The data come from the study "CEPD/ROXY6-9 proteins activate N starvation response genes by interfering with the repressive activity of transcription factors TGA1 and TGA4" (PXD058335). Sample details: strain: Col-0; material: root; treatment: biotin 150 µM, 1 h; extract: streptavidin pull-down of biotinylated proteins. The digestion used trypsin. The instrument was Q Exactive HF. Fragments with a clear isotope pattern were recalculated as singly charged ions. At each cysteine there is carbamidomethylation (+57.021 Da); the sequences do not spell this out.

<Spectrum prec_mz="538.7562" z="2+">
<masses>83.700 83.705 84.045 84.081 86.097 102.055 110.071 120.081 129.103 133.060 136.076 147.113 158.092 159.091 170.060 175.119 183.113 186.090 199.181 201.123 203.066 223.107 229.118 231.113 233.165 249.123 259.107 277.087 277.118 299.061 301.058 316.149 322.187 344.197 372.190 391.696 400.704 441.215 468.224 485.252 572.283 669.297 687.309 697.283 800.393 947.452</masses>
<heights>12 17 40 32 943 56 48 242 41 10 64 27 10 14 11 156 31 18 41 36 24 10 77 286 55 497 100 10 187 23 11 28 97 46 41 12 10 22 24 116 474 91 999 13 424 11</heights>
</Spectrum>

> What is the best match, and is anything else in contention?
EFIDSYFR 0.99

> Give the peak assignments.
- 84.05: imm E-H2O
- 86.10: imm L/I
- 102.06: a1
- 120.08: imm F
- 136.08: imm Y
- 158.09: y1-NH3
- 175.12: y1
- 201.12: int. ID-CO
- 203.07: int. DS
- 229.12: int. ID
- 249.12: a2
- 259.11: b2-H2O
- 277.12: b2
- 316.15: int. IDS
- 322.19: y2
- 372.19: b3-H2O
- 391.70: y6-H2O++
- 400.70: y6++
- 468.22: y3-NH3
- 485.25: y3
- 572.28: y4
- 669.30: y5-H2O
- 687.31: y5
- 800.39: y6

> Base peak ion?
For m/z 687.309, the assignment is y5: the last 5 residues (DSYFR), charge 1+.

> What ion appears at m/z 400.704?
The identity of the m/z 400.704 peak is y6++: the last 6 residues (IDSYFR), charge 2+.

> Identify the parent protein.
Hyperosmolality-gated Ca2+ permeable channel 3.1 (OSCA3.1, Q9C8G5), residues 210 to 217 (other genes whose proteins hold it: 2).